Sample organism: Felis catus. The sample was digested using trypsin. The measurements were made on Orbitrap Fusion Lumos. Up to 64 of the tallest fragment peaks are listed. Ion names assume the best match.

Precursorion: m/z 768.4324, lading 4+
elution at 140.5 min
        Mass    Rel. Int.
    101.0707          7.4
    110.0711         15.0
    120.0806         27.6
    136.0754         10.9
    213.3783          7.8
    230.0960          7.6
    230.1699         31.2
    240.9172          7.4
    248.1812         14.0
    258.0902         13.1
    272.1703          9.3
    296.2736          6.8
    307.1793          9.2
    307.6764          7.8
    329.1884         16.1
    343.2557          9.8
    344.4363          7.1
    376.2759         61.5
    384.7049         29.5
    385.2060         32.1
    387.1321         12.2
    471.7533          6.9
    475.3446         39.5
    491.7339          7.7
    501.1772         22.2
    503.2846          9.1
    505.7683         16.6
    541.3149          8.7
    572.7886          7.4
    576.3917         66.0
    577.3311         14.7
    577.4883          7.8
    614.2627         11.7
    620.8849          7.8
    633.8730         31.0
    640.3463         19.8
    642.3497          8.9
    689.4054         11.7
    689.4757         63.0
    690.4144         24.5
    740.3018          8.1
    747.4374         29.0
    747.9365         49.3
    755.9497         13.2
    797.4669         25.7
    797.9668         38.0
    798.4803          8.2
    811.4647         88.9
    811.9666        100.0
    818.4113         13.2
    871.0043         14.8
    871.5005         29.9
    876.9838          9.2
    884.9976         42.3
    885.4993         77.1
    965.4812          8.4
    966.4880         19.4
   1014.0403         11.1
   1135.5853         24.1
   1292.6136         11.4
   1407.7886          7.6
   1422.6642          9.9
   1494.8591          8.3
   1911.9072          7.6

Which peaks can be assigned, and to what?
101.0707 -> imm. Q, 120.0806 -> imm. F, 230.1699 -> whole tag, 343.2557 -> b1+, 376.2759 -> y1+, 387.1321 -> int. PC(cam)E, 475.3446 -> y2+, 501.1772 -> int. PC(cam)EN, 541.3149 -> b3-NH3+, 576.3917 -> y3+, 577.3311 -> b8++, 614.2627 -> int. PC(cam)ENL, 633.8730 -> b9++, 689.4757 -> y4+, 690.4144 -> b10++, 747.4374 -> b11++, 747.9365 -> b11++ 13C, 811.4647 -> b12++, 811.9666 -> b12++ 13C, 884.9976 -> b13++, 885.4993 -> b13++ 13C

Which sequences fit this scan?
{"(tmt)-LSQERPNVLLNQFPC(cam)ENLLTVK(tmt)": "99%"}

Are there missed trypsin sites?
No missed cleavages.

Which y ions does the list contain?
y1, y2, y3 and y4.

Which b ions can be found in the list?
b1, b8, b9, b10, b11, b12 and b13.

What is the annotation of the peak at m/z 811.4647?
The ion b12++ accounts for m/z 811.4647: the first 12 residues (LSQERPNVLLNQ), charge 2+.